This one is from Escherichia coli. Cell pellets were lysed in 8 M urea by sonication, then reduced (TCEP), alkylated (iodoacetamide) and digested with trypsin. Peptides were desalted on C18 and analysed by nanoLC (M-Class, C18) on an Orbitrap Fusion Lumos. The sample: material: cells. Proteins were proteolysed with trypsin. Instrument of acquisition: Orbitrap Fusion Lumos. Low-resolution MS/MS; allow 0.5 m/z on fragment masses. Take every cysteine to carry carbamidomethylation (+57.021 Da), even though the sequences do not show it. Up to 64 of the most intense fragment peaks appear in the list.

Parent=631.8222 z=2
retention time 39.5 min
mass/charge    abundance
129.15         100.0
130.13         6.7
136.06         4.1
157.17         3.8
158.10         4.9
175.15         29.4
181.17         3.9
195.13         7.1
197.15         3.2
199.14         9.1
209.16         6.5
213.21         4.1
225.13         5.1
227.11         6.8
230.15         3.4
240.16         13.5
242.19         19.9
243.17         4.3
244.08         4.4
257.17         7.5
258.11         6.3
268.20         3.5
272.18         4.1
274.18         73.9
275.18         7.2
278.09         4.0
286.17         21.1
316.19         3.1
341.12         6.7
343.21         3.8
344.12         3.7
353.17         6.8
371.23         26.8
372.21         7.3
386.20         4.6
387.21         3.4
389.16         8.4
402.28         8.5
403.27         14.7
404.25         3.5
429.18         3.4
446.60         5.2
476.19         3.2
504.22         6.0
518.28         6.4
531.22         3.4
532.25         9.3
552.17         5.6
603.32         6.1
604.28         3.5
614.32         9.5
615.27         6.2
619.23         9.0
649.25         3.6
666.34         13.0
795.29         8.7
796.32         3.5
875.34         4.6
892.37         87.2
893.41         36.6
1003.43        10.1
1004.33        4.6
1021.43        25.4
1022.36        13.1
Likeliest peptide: LKEPENYDVR
Posterior probability: 99%
Precursor error: -0.3 ppm; Intensity explained: 54%; Backbone bonds with an ion: 8 of 9; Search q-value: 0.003; Species: Escherichia coli; Measured neutral mass: 1261.630 Da; Cleavage: one end was not made by the enzyme
Annotation:
* 892.37 = y7
* 274.18 = y2
* 893.41 = y7 isotope
* 175.15 = y1
* 371.23 = b3
* 1021.43 = y8
* 242.19 = b2
* 1022.36 = y8 isotope
* 666.34 = y5
* 1003.43 = y8-H2O
* 795.29 = y6
* 389.16 = y3
* 257.17 = y2-NH3
* 353.17 = b3-H2O
* 552.17 = y4
* 225.13 = b2-NH3
* 158.10 = y1-NH3
* 875.34 = y7-NH3
* 136.06 = immonium Y
* 157.17 = y1-H2O
* 343.21 = a3
* 649.25 = y5-NH3
* 796.32 = y6 isotope